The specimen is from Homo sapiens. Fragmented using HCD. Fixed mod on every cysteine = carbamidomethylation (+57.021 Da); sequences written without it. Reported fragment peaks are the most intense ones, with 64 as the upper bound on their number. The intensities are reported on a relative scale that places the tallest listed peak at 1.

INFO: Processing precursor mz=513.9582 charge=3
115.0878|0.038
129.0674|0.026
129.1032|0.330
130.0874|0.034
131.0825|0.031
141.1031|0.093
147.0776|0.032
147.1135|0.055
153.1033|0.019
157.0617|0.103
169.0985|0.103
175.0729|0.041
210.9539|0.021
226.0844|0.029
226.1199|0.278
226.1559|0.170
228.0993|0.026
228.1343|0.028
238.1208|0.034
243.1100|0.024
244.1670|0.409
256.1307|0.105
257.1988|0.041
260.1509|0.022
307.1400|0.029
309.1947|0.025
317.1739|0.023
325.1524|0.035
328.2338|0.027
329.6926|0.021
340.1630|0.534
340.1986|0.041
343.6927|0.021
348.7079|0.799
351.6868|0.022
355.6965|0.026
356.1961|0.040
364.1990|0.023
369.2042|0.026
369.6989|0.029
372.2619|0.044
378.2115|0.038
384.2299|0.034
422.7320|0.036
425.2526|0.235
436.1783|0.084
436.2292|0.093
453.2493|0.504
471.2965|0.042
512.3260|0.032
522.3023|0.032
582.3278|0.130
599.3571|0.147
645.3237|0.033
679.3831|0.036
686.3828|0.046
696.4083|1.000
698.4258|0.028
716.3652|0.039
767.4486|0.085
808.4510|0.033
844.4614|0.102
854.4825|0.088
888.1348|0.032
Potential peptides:
- KKPASSSSAPQNIPK: very strong, 99%
PTMs: none | Formula: C66H114N20O22 | Calculated monoisotopic mass: 1538.8417 Da | Precursor error: +7.2 ppm | Explained intensity: 83% | Protein match: Enhancer of mRNA-decapping protein 3 (EDC3, Q96F86) | Location: 105-119 | Protein's organism: Homo sapiens | Residues whose order the peaks leave open: P3-S5, P10-Q11, N12-I13
Fragment matches: 696.4083 y6+, 348.7079 y6++, 340.1630 int. PQN, 453.2493 int. PQNI, 244.1670 y2+, 129.1032 b2++, 226.1199 int. PQ, 226.1559 y2-H2O+, 599.3571 b6+, 582.3278 b6-NH3+, 256.1307 int. PAS, 157.0617 int. SS-H2O, 169.0985 int. PA, 844.4614 b9+, 141.1031 int. PA-CO, 854.4825 y8+, 767.4486 y7+, 147.1135 y1+, 686.3828 b7+, 471.2965 y4+, 257.1988 b2+, 340.1986 y6-NH3++, 175.0729 int. SS, 356.1961 int. QNI, 378.2115 b8-H2O++, 422.7320 b9++, 679.3831 y6-NH3+, 130.0874 y1-NH3+, 238.1208 int. PAS-H2O, 384.2299 y7++, 147.0776 int. SS-CO, 512.3260 b5+, 228.1343 int. NI, 243.1100 int. QN, 343.6927 b7++